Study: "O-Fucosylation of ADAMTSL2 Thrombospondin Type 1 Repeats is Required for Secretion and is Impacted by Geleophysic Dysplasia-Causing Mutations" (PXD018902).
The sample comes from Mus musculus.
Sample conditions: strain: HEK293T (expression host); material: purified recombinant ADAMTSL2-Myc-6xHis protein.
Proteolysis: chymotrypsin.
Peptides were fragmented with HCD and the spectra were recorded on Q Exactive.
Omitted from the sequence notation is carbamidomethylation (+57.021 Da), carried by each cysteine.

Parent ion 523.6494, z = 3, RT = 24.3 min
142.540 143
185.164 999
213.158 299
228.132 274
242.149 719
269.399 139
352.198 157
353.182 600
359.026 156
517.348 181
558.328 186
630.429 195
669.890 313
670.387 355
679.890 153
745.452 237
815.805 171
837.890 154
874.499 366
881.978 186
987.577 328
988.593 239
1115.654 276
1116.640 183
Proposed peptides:
* IVQLQIEDLTRKL - high, 99%
Mods: none
Calculated mass: 1567.9297 Da
Precursor error: -2.1 ppm
Matched intensity: 64%
Measured neutral mass: 1567.926 Da
Peak identities: 185.164 -> a2+ | 242.149 -> int. QL | 874.499 -> y7+ | 670.387 -> y11-NH3++ | 987.577 -> y8+ | 669.890 -> y11-H2O++ | 213.158 -> b2+ | 1115.654 -> y9+ | 745.452 -> y6+ | 630.429 -> y5+ | 558.328 -> y9++ | 517.348 -> y4+